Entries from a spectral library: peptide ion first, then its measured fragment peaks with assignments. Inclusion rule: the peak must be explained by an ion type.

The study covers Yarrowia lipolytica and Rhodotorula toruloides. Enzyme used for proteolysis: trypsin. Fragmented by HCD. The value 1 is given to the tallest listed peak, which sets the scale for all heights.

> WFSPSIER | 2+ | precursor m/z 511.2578
120.080 (0.054) (immonium F);
159.091 (0.227) (immonium W);
175.119 (0.093) (y1+);
301.169 (0.033) (y5++);
306.160 (0.354) (a2+);
334.155 (0.135) (b2+);
335.679 (0.082) (y6-H2O++);
344.684 (0.026) (y6++);
417.247 (0.018) (y3+);
421.187 (0.062) (b3+);
502.746 (0.291) (prec-NH3++);
504.277 (0.031) (y4+);
584.305 (0.026) (y5-NH3+);
601.330 (0.462) (y5+);
670.350 (0.046) (y6-H2O+);
671.334 (0.029) (y6-NH3+);
688.362 (1.000) (y6+);
817.417 (0.023) (y7-H2O+);
835.428 (0.393) (y7+)
ID confidence: 99%

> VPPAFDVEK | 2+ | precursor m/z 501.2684
120.080 (0.021) (immonium F);
129.101 (0.026) (y1-H2O+);
130.086 (0.012) (y1-NH3+);
147.112 (0.045) (y1+);
169.097 (0.013) (internal-PA);
169.133 (0.262) (a2+);
197.127 (0.186) (b2+);
375.224 (0.036) (y3+);
403.207 (0.137) (y7++);
431.192 (0.038) (internal-PAFD);
451.734 (1.000) (y8++);
490.249 (0.015) (y4+);
528.248 (0.020) (internal-PPAFD);
530.263 (0.034) (internal-PAFDV);
627.317 (0.013) (b6+);
637.318 (0.032) (y5+);
659.302 (0.042) (internal-PAFDVE);
708.359 (0.041) (y6+);
787.403 (0.014) (y7-H2O+);
805.408 (0.944) (y7+);
902.462 (0.062) (y8+)
ID confidence: 99%

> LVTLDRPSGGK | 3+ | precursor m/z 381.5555
129.102 (0.128) (y1-H2O+);
130.086 (0.085) (y1-NH3+);
147.113 (0.085) (y1+);
173.128 (0.046) (internal-VT-CO);
183.113 (0.018) (internal-VT-H2O);
185.165 (0.625) (a2+);
186.124 (0.023) (y2-H2O+);
187.144 (0.483) (internal-TL-CO);
197.129 (0.019) (internal-TL-H2O);
201.124 (0.028) (internal-VT);
204.134 (0.050) (y2+);
213.160 (0.121) (b2+);
215.139 (0.079) (internal-TL);
261.156 (0.039) (y3+);
272.136 (0.023) (internal-DR);
301.175 (0.061) (y6++);
330.168 (0.036) (internal-TLD);
348.190 (0.020) (y4+);
358.689 (0.087) (y7++);
385.220 (0.019) (internal-LDR);
406.224 (0.017) (y8-H2O++);
415.231 (0.188) (y8++);
427.232 (0.023) (y5-H2O+);
445.242 (0.080) (y5+);
456.750 (0.075) (y9-H2O++);
457.244 (0.022) (y9-NH3++);
465.755 (1.000) (y9++);
486.269 (0.051) (internal-TLDR);
506.284 (0.059) (y10-H2O++);
515.289 (0.148) (y10++);
583.329 (0.020) (y6-H2O+);
584.315 (0.024) (y6-NH3+);
601.343 (0.127) (y6+);
698.359 (0.072) (y7-H2O+);
699.348 (0.103) (y7-NH3+);
716.370 (0.519) (y7+);
811.438 (0.022) (y8-H2O+);
829.453 (0.240) (y8+);
930.501 (0.096) (y9+)
ID confidence: 99%

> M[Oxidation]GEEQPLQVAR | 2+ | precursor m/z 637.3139
175.117 (0.272) (y1+);
205.063 (0.228) (b2+);
246.157 (0.203) (y2+);
334.107 (0.201) (b3+);
345.222 (0.146) (y3+);
463.148 (0.129) (b4+);
683.418 (1.000) (y6+);
811.476 (0.218) (y7+);
940.518 (0.378) (y8+)
ID confidence: 99%

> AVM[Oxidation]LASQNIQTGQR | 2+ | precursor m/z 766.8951
143.117 (0.065) (a2+);
171.112 (0.072) (b2+);
175.118 (0.052) (y1+);
233.131 (0.088) (internal-M[Oxidation]L-CO);
247.111 (0.017) (internal-VM[Oxidation]);
254.150 (0.034) (b3-CH4SO+);
261.126 (0.125) (internal-M[Oxidation]L);
303.177 (0.017) (y2+);
318.148 (0.528) (b3+);
332.164 (0.096) (internal-M[Oxidation]LA);
360.199 (0.134) (y3+);
431.232 (0.166) (b4+);
438.271 (0.059) (b5-CH4SO+);
461.247 (0.189) (y4+);
474.274 (0.064) (a5+);
502.269 (0.144) (b5+);
525.304 (0.014) (b6-CH4SO+);
571.293 (0.033) (b6-H2O+);
572.279 (0.021) (y5-NH3+);
589.305 (0.267) (b6+);
649.841 (0.024) (y12-CH4SO++);
672.837 (0.039) (y12-H2O++);
681.844 (0.086) (y12++);
702.389 (0.133) (y6+);
717.365 (0.016) (b7+);
734.897 (0.074) (prec-CH4SO++);
757.892 (0.033) (prec-H2O++);
758.382 (0.023) (prec-NH3++);
799.408 (0.016) (y7-NH3+);
814.382 (0.016) (b8-NH3+);
816.432 (0.260) (y7+);
831.401 (0.027) (b8+);
926.477 (0.024) (b9-H2O+);
927.462 (0.055) (b9-NH3+);
944.490 (0.281) (b9+);
1013.510 (0.027) (y9-H2O+);
1014.495 (0.078) (y9-NH3+);
1031.521 (1.000) (y9+);
1072.551 (0.014) (b10+);
1084.548 (0.044) (y10-H2O+);
1085.533 (0.059) (y10-NH3+);
1102.558 (0.609) (y10+);
1197.631 (0.028) (y11-H2O+);
1198.612 (0.032) (y11-NH3+);
1215.643 (0.367) (y11+);
1298.680 (0.029) (y12-CH4SO+);
1362.677 (0.044) (y12+)
ID confidence: 99%